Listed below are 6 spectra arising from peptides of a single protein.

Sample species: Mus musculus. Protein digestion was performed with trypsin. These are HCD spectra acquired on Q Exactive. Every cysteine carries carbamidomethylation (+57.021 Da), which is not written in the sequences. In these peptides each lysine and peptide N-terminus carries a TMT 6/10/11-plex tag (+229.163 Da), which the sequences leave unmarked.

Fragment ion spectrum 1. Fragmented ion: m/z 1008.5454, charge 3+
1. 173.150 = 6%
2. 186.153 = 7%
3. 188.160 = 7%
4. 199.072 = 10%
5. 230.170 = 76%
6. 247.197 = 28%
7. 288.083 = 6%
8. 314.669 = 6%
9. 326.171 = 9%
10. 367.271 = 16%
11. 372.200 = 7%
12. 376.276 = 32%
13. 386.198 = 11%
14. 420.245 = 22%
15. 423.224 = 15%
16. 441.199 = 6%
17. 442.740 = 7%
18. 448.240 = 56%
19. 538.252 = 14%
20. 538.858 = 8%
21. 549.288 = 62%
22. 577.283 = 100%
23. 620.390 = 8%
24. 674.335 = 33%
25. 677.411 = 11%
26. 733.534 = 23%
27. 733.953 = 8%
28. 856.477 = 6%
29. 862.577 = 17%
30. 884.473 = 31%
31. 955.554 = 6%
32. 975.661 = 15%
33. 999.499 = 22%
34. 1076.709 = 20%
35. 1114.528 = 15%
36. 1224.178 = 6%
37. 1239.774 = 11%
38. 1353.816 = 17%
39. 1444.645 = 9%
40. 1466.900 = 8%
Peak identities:
| m/z | ion |
|---|---|
| 230.170 | cleaved tag |
| 288.083 | DDG internal |
| 326.171 | PLD internal |
| 367.271 | y2 2+ |
| 376.276 | y1 |
| 420.245 | a1 |
| 423.224 | PPLD internal |
| 441.199 | PLDD internal |
| 448.240 | b1 |
| 538.252 | PPLDD internal |
| 538.858 | y5 2+ |
| 549.288 | a2 |
| 577.283 | b2 |
| 620.390 | y6 2+ |
| 674.335 | b3 |
| 677.411 | y7 2+ |
| 733.534 | y2 |
| 733.953 | y8 2+ |
| 856.477 | a5 |
| 862.577 | y3 |
| 884.473 | b5 |
| 955.554 | y13 2+ |
| 975.661 | y4 |
| 999.499 | b6 |
| 1076.709 | y5 |
| 1114.528 | b7 |
| 1224.178 | y18 2+ |
| 1239.774 | y6 |
| 1353.816 | y7 |
| 1444.645 | b11 |
| 1466.900 | y8 |
Best candidate: W[+31.9898]EPPLDDGGSEIINYTLEKK (very likely)

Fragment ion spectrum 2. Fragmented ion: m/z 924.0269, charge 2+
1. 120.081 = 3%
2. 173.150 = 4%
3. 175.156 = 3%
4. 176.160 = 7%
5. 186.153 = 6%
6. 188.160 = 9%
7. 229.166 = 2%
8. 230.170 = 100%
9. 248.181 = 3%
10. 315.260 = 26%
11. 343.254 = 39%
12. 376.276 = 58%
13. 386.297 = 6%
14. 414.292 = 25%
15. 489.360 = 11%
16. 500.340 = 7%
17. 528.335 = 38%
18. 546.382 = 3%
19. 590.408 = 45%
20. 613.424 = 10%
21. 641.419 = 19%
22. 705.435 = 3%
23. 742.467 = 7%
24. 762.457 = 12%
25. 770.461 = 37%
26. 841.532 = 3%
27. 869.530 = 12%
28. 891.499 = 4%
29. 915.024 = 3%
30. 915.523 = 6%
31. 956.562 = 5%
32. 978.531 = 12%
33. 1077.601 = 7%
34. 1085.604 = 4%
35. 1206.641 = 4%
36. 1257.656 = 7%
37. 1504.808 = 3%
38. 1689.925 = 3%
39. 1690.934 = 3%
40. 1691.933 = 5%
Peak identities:
| m/z | ion |
|---|---|
| 230.170 | cleaved tag |
| 315.260 | a1 |
| 343.254 | b1 |
| 376.276 | y1 |
| 386.297 | a2 |
| 414.292 | b2 |
| 489.360 | y2 |
| 500.340 | a3 |
| 528.335 | b3 |
| 590.408 | y3 |
| 613.424 | a4 |
| 641.419 | b4 |
| 705.435 | y4 |
| 742.467 | a5 |
| 762.457 | y5 |
| 770.461 | b5 |
| 841.532 | a6 |
| 869.530 | b6 |
| 891.499 | y6 |
| 915.024 | prec-H2O 2+ |
| 915.523 | prec-NH3 2+ |
| 956.562 | b7 |
| 978.531 | y7 |
| 1077.601 | y8 |
| 1085.604 | b8 |
| 1206.641 | y9 |
| 1257.656 | b10 |
| 1504.808 | y12 |
Best candidate: LANLEVSEGDTIK (near certain)

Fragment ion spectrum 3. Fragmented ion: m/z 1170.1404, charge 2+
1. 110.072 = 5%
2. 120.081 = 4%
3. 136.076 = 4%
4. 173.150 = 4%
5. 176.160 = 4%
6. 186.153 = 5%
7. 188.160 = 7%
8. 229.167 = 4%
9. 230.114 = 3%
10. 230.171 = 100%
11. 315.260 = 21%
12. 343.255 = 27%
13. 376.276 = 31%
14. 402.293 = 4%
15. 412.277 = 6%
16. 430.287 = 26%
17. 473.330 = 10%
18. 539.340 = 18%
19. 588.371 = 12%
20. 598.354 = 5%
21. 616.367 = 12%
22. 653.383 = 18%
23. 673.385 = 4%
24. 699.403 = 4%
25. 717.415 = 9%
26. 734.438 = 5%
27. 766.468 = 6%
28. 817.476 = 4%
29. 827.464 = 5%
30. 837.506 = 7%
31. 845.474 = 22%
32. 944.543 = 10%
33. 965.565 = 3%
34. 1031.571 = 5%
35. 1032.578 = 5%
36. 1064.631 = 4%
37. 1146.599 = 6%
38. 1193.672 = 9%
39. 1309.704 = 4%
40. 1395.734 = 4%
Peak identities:
| m/z | ion |
|---|---|
| 136.076 | Y immonium |
| 230.114 | TQ internal |
| 230.171 | cleaved tag |
| 315.260 | a1 |
| 343.255 | b1 |
| 376.276 | y1 |
| 402.293 | a2 |
| 412.277 | b2-H2O |
| 430.287 | b2 |
| 539.340 | y2 |
| 588.371 | a3 |
| 598.354 | b3-H2O |
| 616.367 | b3 |
| 653.383 | y3 |
| 699.403 | b4-H2O |
| 717.415 | b4 |
| 766.468 | y4 |
| 817.476 | a5 |
| 827.464 | b5-H2O |
| 837.506 | y5 |
| 845.474 | b5 |
| 944.543 | b6 |
| 965.565 | y6 |
| 1031.571 | b7 |
| 1032.578 | b7 iso1 |
| 1064.631 | y7 |
| 1146.599 | b8 |
| 1193.672 | y8 |
| 1395.734 | y10 |
Best candidate: LSWTQVSN[+0.9840]EVQALNYK (near certain)

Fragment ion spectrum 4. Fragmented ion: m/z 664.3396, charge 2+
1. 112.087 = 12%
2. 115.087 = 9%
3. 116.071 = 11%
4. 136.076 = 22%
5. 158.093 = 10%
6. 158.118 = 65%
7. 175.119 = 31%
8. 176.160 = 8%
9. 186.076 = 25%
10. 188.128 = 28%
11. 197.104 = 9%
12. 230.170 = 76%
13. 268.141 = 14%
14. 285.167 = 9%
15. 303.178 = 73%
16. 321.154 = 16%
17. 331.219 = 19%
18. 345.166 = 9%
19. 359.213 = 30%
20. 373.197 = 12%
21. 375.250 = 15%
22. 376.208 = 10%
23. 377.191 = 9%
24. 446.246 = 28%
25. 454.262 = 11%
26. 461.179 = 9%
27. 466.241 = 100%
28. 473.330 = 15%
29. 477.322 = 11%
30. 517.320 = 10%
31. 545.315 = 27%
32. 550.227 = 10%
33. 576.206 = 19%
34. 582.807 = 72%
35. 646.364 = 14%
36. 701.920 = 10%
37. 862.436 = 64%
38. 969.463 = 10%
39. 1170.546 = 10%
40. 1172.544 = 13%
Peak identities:
| m/z | ion |
|---|---|
| 112.087 | R-NH3 immonium |
| 136.076 | Y immonium |
| 230.170 | cleaved tag |
| 285.167 | AGR internal |
| 321.154 | y2-NH3 |
| 331.219 | a1 |
| 359.213 | b1 |
| 377.191 | y3-H2O |
| 446.246 | b2 |
| 466.241 | y4 |
| 517.320 | a3 |
| 545.315 | b3 |
| 646.364 | b4 |
| 862.436 | b6 |
| 969.463 | y9 |
Best candidate: ESVTTDAGRY (near certain)

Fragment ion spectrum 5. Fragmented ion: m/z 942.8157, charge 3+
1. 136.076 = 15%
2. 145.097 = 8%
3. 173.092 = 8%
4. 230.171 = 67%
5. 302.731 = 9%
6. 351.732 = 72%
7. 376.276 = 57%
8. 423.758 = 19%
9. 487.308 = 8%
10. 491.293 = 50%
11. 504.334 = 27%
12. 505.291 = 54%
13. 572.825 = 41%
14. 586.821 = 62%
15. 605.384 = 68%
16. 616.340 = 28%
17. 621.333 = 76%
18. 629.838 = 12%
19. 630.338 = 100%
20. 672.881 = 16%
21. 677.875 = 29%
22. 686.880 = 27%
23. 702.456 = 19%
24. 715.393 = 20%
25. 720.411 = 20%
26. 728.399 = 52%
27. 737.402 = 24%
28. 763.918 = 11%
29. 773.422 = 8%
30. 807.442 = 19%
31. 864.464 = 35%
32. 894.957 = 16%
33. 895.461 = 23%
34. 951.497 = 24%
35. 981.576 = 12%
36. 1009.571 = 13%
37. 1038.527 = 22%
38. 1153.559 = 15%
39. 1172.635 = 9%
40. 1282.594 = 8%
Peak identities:
| m/z | ion |
|---|---|
| 136.076 | Y immonium |
| 145.097 | TA-CO internal |
| 173.092 | TA internal |
| 230.171 | cleaved tag |
| 351.732 | b2 2+ |
| 376.276 | y1 |
| 423.758 | b4 2+ |
| 487.308 | y2-NH3 |
| 504.334 | y2 |
| 505.291 | b5 2+ |
| 586.821 | b6 2+ |
| 605.384 | y3 |
| 621.333 | b7-H2O 2+ |
| 630.338 | b7 2+ |
| 677.875 | b8-H2O 2+ |
| 686.880 | b8 2+ |
| 702.456 | b2 |
| 720.411 | y4 |
| 728.399 | b9-H2O 2+ |
| 737.402 | b9 2+ |
| 763.918 | b10-H2O 2+ |
| 807.442 | y5 |
| 864.464 | y6 |
| 894.957 | b12 2+ |
| 895.461 | b12 2+ iso1 |
| 951.497 | y7 |
| 981.576 | a5 |
| 1009.571 | b5 |
| 1038.527 | y8 |
| 1153.559 | y9 |
| 1172.635 | b6 |
| 1282.594 | y10 |
Best candidate: KDSGYYSLTAEN[+0.9840]SSGSDTQK (near certain)

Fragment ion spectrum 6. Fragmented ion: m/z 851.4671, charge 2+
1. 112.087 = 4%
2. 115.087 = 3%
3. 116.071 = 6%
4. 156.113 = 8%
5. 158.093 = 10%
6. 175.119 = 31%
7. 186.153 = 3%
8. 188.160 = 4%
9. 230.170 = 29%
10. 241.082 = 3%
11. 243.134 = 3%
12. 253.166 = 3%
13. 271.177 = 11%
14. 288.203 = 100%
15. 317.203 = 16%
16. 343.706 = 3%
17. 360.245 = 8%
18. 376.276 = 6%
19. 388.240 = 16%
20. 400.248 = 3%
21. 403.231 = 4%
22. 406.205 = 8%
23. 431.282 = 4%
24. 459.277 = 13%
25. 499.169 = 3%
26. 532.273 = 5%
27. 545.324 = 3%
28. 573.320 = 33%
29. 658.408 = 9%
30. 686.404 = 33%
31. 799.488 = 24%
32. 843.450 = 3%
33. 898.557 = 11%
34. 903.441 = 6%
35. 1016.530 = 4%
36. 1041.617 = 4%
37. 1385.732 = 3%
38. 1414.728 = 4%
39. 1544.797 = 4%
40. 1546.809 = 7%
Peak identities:
| m/z | ion |
|---|---|
| 112.087 | R-NH3 immonium |
| 158.093 | y1-NH3 |
| 175.119 | y1 |
| 230.170 | cleaved tag |
| 243.134 | VE[+14.0157] internal |
| 271.177 | y2-NH3 |
| 288.203 | y2 |
| 317.203 | b1 |
| 360.245 | a2 |
| 388.240 | b2 |
| 403.231 | y3 |
| 431.282 | a3 |
| 459.277 | b3 |
| 532.273 | y4 |
| 545.324 | a4 |
| 573.320 | b4 |
| 658.408 | a5 |
| 686.404 | b5 |
| 799.488 | b6 |
| 898.557 | b7 |
| 903.441 | y7 |
| 1016.530 | y8 |
| 1041.617 | b8 |
| 1385.732 | y12 |
| 1414.728 | b11 |
Best candidate: SAANLIVE[+14.0157]EEDLR (very likely); or SAANLIVEE[+14.0157]EDLR (long shot)

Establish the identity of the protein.
Titin (Ttn, A2ASS6).